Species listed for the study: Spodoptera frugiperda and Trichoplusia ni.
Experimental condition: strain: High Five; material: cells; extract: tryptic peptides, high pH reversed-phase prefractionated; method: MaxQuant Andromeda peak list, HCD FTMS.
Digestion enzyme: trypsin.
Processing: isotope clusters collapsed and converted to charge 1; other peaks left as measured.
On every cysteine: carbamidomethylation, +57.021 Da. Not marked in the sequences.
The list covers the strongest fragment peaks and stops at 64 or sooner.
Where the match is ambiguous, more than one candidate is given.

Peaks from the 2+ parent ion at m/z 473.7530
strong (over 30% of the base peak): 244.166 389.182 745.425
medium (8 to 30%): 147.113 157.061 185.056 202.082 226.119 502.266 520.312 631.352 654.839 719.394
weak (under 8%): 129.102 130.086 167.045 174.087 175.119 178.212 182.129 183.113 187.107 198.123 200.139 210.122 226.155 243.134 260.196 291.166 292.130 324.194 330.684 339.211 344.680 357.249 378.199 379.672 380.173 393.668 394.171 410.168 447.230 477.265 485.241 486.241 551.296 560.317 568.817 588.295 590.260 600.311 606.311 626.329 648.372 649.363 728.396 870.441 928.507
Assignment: SNPQYIPK
Confidence: 99%
Mods: none
Chemical formula: C43H67N11O13
Theoretical neutral mass: 945.4920 Da
Mass error: -0.6 ppm
Share of listed intensity explained: 72%
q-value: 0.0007
Precursor neutral mass: 945.491 Da
Order not shown by the fragments: S1-N2
What each peak is: 129.102 (y1-H2O), 130.086 (y1-NH3), 147.113 (y1), 174.087 (a2), 185.056 (b2-NH3), 198.123 (internal-PQ-CO), 202.082 (b2), 226.119 (internal-PQ), 226.155 (y2-H2O), 244.166 (y2), 292.130 (internal-QY), 357.249 (y3), 389.182 (internal-PQY), 410.168 (b4-NH3), 502.266 (internal-PQYI), 520.312 (y4), 590.260 (b5), 631.352 (y5-NH3), 648.372 (y5), 728.396 (y6-NH3), 745.425 (y6)